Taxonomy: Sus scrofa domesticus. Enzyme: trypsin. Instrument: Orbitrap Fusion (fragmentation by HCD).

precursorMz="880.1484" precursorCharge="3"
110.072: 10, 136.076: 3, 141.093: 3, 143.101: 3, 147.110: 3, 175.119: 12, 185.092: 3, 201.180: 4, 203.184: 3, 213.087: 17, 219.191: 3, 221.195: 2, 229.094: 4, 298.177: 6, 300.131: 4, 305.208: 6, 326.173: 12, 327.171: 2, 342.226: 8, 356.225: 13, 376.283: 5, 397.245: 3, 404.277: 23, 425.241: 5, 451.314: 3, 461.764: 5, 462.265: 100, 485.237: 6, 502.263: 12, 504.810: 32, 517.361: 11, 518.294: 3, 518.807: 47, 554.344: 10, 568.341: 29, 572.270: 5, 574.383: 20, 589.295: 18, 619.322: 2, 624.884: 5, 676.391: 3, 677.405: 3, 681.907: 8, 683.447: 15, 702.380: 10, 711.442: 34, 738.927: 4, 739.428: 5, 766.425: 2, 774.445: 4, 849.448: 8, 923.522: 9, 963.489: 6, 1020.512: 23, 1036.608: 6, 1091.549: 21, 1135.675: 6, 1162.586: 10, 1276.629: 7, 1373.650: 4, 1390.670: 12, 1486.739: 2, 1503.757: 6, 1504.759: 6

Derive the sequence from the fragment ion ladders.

The 3+ precursor at m/z 880.1484 corresponds to a neutral mass of 2637.423 Da.

Reading from the C-terminal end, the y series starts at water plus a proton (19.018):
y1 175.119: +156.101 = R
y? 502.263: +327.144 = a gap, left open
y? 589.295: +87.032 = S
y? 702.380: +113.085 = L/I
y? 849.448: +147.068 = F
y? 963.489: +114.041 = N
y? 1020.512: +57.023 = G
y? 1091.549: +71.037 = A
y? 1162.586: +71.037 = A
y? 1276.629: +114.043 = N
y? 1390.670: +114.041 = N
y? 1503.757: +113.087 = L/I
End of the y ladder to MH+: 1134.67 = a gap, left open

The b-ion series, read from the N-terminus, with a start of 1.007 (one proton):
b1 404.277: +403.270 = V with the terminal +304.21
b2 517.361: +113.084 = L/I
b3 574.383: +57.022 = G
b4 711.442: +137.059 = H
b6 923.522: +212.080 = a gap that may be D + P (this step gives no order)
b7 1036.608: +113.086 = L/I
b8 1135.675: +99.067 = V

Result: [iTRAQ8plex]-VLGH[212.080 Da]LVLNNAAGNFLS[327.144 Da]R, incomplete where a mass is shown. L stands for leucine or isoleucine, which have the same mass.

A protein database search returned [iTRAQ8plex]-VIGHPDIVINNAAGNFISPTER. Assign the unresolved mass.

212.080 Da is PD, whose residues add up to 212.080.
327.144 Da is PTE, whose residues add up to 327.143.
Whole peptide: calculated 2637.418 Da, measured 2637.423.

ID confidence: firm
Peak identities: b6(2+) 462.265; b7(2+) 518.807; b4 711.442; b8(2+) 568.341; b1 404.277; y9 1020.512; y10 1091.549; b3 574.383; y5 589.295; int. PD 213.087; a4 683.447; b4(2+) 356.225; y1 175.119; int. PDI 326.173; y4 502.263; y13 1390.670; b2 517.361; y11 1162.586; immonium H 110.072; y6 702.380; b6 923.522; y7 849.448; b10(2+) 681.907; y12 1276.629; b8 1135.675; y4-NH3 485.237; y14 isotope 1504.759; y14 1503.757; b7 1036.608; int. ISP 298.177; y8 963.489; int. PDIV 425.241; b9(2+) 624.884; b11(2+) isotope 739.428; a1 376.283; y5-NH3 572.270; b11(2+) 738.927; y13-NH3 1373.650; int. NN 229.094; int. NNA 300.131; b12(2+) 774.445; int. SP 185.092; y14-NH3 1486.739